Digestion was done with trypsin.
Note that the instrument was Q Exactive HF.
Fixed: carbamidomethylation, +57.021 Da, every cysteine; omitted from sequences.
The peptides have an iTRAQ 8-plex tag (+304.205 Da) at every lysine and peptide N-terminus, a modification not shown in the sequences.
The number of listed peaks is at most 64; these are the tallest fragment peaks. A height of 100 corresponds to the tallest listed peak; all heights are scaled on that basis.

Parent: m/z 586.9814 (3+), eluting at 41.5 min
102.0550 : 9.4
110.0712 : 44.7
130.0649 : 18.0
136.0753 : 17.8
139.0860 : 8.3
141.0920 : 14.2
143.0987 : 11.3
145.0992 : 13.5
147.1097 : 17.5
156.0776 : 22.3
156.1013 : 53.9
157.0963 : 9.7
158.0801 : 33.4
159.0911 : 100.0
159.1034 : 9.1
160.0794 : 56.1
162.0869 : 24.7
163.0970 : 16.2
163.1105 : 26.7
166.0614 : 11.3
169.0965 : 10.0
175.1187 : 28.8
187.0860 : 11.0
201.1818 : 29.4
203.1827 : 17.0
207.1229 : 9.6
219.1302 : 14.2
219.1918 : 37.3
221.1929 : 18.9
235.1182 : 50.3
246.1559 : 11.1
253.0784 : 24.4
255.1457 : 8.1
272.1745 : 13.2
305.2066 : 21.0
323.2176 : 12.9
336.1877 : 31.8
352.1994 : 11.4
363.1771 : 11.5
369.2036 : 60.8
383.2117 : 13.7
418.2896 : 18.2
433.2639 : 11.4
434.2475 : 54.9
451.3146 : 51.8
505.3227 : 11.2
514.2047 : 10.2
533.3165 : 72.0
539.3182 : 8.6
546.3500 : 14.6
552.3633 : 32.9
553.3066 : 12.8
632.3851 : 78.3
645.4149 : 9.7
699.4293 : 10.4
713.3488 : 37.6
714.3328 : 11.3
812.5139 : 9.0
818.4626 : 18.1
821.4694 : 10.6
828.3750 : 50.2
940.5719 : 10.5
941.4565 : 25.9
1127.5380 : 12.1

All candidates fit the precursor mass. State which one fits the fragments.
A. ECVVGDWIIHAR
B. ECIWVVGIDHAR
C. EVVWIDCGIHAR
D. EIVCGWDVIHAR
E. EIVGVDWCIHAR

The answer is C.

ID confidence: 99%
What each peak is: Imm-E 102.0550, Imm-H 110.0712, Imm-W 159.0911, y1 175.1187, y2 246.1559, y3 383.2117, b1 434.2475, a2 505.3227, b2 533.3165, y5 553.3066, b3 632.3851, y6 713.3488, b4 818.4626, y7 828.3750, y8 941.4565, y9 1127.5380